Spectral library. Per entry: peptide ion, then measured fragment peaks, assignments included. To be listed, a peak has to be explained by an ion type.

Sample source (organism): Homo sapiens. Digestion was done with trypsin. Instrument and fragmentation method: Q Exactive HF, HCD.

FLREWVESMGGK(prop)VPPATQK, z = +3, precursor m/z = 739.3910
159.092 5 imm. W
169.097 3 PA internal
169.135 3 VP-CO internal
197.129 3 VP internal
242.151 6 GK(prop) internal
256.204 4 K(prop)V-CO internal
284.197 3 K(prop)V internal
299.175 20 GGK(prop) internal
321.185 15 y6^2+
341.221 3 GK(prop)V internal
376.223 3 y3
544.312 14 y5
623.354 8 y6-H2O
641.363 100 y6
732.393 5 b5
831.459 7 b6
960.496 10 b7
981.596 4 y9
1029.526 4 b8-H2O
1038.596 6 y10
1047.540 9 b8
1150.583 4 a9
1178.571 6 b9
1235.607 4 b10
1292.625 6 b11
1448.737 4 a12
1476.730 8 b12
1547.812 6 a13
1575.794 4 b13
Conf.: 0.90

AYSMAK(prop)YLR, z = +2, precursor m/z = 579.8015
86.097 100 imm. L/I
104.053 8 imm. M
136.076 81 imm. Y
175.120 29 y1
207.113 89 a2
235.108 22 b2
256.166 5 AK(prop) internal
288.202 10 y2
304.130 11 b3-H2O
322.142 12 b3
419.238 6 y6^2+
451.270 18 y3
635.388 24 y4
706.426 50 y5
837.467 29 y6
924.499 100 y7
Conf.: 0.90

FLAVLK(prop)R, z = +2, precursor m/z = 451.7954
72.082 9 imm. V
86.097 79 imm. L/I
112.087 2 imm. R-NH3
120.081 94 imm. F
158.093 2 y1-NH3
175.120 24 y1
233.165 72 a2
261.161 26 b2
332.198 10 b3
342.215 6 y2-NH3
359.240 5 y2
455.297 3 y3-NH3
472.325 18 y3
571.396 25 y4
642.431 100 y5
755.518 9 y6
Conf.: 0.90